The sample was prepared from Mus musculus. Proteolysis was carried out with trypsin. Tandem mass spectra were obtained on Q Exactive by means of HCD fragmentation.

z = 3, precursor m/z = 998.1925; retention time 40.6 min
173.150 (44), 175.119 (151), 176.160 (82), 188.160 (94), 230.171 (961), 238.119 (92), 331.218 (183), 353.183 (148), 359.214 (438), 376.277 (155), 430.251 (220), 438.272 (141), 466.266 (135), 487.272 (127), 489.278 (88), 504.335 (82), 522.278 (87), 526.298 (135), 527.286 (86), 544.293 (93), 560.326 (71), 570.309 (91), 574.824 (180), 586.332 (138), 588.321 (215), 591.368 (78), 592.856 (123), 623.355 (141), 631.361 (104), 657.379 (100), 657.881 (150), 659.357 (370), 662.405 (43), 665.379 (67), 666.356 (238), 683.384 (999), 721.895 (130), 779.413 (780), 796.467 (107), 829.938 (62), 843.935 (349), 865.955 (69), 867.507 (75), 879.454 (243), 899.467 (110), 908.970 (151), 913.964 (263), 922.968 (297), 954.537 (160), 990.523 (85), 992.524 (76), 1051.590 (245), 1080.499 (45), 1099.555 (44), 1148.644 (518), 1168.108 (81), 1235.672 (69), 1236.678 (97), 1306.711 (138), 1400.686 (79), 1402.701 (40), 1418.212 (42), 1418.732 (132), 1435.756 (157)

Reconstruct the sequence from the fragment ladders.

Precursor at m/z 998.1925 and 3+, hence neutral mass 2991.556 Da.

y series, read from the C-terminus, beginning at water plus a proton (19.018):
y1 175.119: +156.101 = R
y? 489.278: +314.159 = residues left unassigned
y? 586.332: +97.054 = P
y? 683.384: +97.052 = P
y? 796.467: +113.083 = L/I
y? 867.507: +71.040 = A
y? 954.537: +87.030 = S
y? 1051.590: +97.053 = P
y? 1148.644: +97.054 = P
y? 1235.672: +87.028 = S
y? 1306.711: +71.039 = A
y? 1435.756: +129.045 = E
Mass difference, last y ion to MH+: 1556.81 = residues left unassigned

Stepping through the b ions from the N-terminus, beginning from a proton (1.007):
b1 359.214: +358.207 = E with the terminal +229.16
b2 430.251: +71.037 = A
b3 487.272: +57.021 = G
b4 588.321: +101.049 = T
b5 659.357: +71.036 = A

From b 659.357, y 1435.756 and the neutral mass: 898.46 = residues left unassigned

Reading, N- to C-terminus: (tmt)-EAGTA[898.46]EASPPSALPP[314.159]R (unresolved stretches are given as masses). Read L as L or I.

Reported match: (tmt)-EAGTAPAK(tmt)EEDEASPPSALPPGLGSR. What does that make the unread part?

898.46: PAK(tmt)EED, 898.460 by calculation
314.159: GLGS, 314.159 by calculation
Peptide mass: 2991.555 Da (calculated).

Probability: 0.99
Annotated peaks: {"y7": 683.384, "cleaved tag": 230.171, "b11 2+": 779.413, "y12": 1148.644, "b1": 359.214, "b5": 659.357, "b12 2+": 843.935, "b14 2+": 922.968, "b14-H2O 2+": 913.964, "y11": 1051.590, "b13 2+": 879.454, "y7-NH3": 666.356, "b2": 430.251, "b4": 588.321, "a1": 331.218, "y12 2+": 574.824, "y10": 954.537, "y15": 1435.756, "y1": 175.119, "b9 2+ iso1": 657.881, "int. ASPP": 353.183, "y6": 586.332, "y14": 1306.711, "int. PPSAL": 466.266, "y11 2+": 526.298, "y15-NH3": 1418.732, "b10 2+": 721.895, "b3": 487.272, "b8 2+": 592.856, "int. PAK(tmt)EED": 899.467, "y8": 796.467, "a5": 631.361, "b9 2+": 657.379, "y13 iso1": 1236.678, "b4-H2O": 570.309, "y5": 489.278, "p-NH3 3+": 992.524, "y9": 867.507, "a4": 560.326, "y13": 1235.672, "y7-H2O": 665.379}